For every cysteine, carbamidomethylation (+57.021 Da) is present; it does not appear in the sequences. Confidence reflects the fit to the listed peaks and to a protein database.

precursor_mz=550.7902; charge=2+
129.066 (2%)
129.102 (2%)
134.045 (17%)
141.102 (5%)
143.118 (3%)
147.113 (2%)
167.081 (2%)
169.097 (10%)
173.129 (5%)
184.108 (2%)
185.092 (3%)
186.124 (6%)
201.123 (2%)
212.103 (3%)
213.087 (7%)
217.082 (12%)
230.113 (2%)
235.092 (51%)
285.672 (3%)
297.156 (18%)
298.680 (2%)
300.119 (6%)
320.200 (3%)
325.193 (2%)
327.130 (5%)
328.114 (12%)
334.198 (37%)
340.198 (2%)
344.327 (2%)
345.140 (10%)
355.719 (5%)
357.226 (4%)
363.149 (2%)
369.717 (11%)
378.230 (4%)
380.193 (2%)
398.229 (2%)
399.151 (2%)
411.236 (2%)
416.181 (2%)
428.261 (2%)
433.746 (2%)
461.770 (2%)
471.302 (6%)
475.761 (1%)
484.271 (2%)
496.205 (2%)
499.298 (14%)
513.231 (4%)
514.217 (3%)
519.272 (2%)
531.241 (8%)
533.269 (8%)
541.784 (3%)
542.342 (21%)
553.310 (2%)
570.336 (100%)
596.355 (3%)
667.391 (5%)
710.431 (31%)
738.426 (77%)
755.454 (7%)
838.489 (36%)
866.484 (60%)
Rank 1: SLRAAAPAQTD
Match confidence: 0.99
Lower-ranked matches: none
Theoretical neutral mass: 1099.5622 Da
Error: +3.3 ppm
Source protein: Conserved oligomeric Golgi complex subunit 7 (LOC113492313, A0A7E5VBA7)
Location: 662-672
Species: Trichoplusia ni
Residues whose order the peaks leave open: S1-L2
Ion assignments: y1 (134.05) | internal AP-CO (141.10) | internal AP (169.10) | a2 (173.13) | b2 (201.12) | internal QT-H2O (212.10) | y2-H2O (217.08) | internal QT (230.11) | y2 (235.09) | b6++ (285.67) | internal PAQ (297.16) | b7-H2O++ (325.19) | b7++ (334.20) | b3-NH3 (340.20) | y3-H2O (345.14) | b3 (357.23) | y3 (363.15) | b8++ (369.72) | b4-NH3 (411.24) | y4-H2O (416.18) | b4 (428.26) | b9++ (433.75) | a5 (471.30) | b10-NH3++ (475.76) | b10++ (484.27) | b5 (499.30) | y5-H2O (513.23) | y5-NH3 (514.22) | y5 (531.24) | precursor-H2O++ (541.78) | a6 (542.34) | b6-NH3 (553.31) | b6 (570.34) | b7 (667.39) | a8 (710.43) | b8 (738.43) | a9 (838.49) | b9 (866.48)

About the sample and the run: The analysed material came from Trichoplusia ni. The sample: strain: High Five cells; material: purified recombinant human UBR4/KCMF1/CALM1 complex with copurified insect proteins; extract: HisTrap affinity and size-exclusion purification. The protein sample was treated with trypsin for digestion. Mass spectrometer: Orbitrap Exploris 480. Fragmentation method: HCD.